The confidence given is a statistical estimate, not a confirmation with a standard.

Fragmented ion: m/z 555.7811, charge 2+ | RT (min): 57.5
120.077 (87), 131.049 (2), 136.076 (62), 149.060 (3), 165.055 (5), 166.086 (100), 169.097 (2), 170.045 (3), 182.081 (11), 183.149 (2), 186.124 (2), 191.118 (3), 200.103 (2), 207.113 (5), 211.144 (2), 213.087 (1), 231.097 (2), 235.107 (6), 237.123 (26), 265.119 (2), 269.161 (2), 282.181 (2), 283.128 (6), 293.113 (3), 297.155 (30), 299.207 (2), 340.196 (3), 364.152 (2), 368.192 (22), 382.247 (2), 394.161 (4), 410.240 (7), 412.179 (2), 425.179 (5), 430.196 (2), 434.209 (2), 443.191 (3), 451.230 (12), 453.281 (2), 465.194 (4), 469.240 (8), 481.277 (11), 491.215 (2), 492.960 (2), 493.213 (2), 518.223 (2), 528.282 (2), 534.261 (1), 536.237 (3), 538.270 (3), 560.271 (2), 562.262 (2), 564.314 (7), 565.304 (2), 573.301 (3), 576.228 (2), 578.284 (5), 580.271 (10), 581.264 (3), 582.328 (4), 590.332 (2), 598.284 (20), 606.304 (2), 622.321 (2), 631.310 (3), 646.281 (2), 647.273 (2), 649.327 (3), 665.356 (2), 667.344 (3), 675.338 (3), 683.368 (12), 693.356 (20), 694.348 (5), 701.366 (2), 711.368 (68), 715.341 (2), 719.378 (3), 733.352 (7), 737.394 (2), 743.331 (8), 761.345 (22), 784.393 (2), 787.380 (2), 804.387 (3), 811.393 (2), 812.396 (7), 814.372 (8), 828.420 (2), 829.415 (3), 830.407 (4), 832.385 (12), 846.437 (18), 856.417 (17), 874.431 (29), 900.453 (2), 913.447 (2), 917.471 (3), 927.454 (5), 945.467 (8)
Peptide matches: {"LPAQATEYAF": 0.98}
Molecular formula: C52H75N11O16; Calculated monoisotopic mass: 1109.5393 Da; Precursor error: +7.5 ppm; Matched intensity: 62%; Cleavages seen: 8 of 9; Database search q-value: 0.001; Neutral mass: 1109.548 Da; Stretches of unproven order: L1-P2
Peak assignments:
136.076  Y immonium
166.086  y1
169.097  int PA
183.149  a2
200.103  int AQ
207.113  int YA-CO
211.144  b2
213.087  int TE-H2O
231.097  int TE
235.107  int YA
237.123  y2
265.119  int EY-CO
282.181  b3
293.113  int EY
297.155  int PAQ
364.152  int EYA
368.192  int PAQA
382.247  a4
394.161  int TEY
410.240  b4
430.196  int QATE
453.281  a5
469.240  int PAQAT
481.277  b5
564.314  b6-H2O
565.304  b6-NH3
582.328  b6
598.284  int PAQATE
683.368  a7
693.356  b7-H2O
711.368  b7
846.437  a8
856.417  b8-H2O
874.431  b8
917.471  a9
927.454  b9-H2O
945.467  b9

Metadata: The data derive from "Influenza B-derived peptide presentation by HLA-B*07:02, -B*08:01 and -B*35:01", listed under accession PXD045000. Origin (species): Homo sapiens. Experimental condition: strain: C1R.B*35:01; material: B-lymphoblastoid cells; genotype: transfected with HLA-B*35:01; treatment: uninfected; extract: HLA class I peptides immunopurified with W6/32 antibody; fraction: pool 9. Take into account that no protease digestion was applied to these peptides. Instrument | Q Exactive.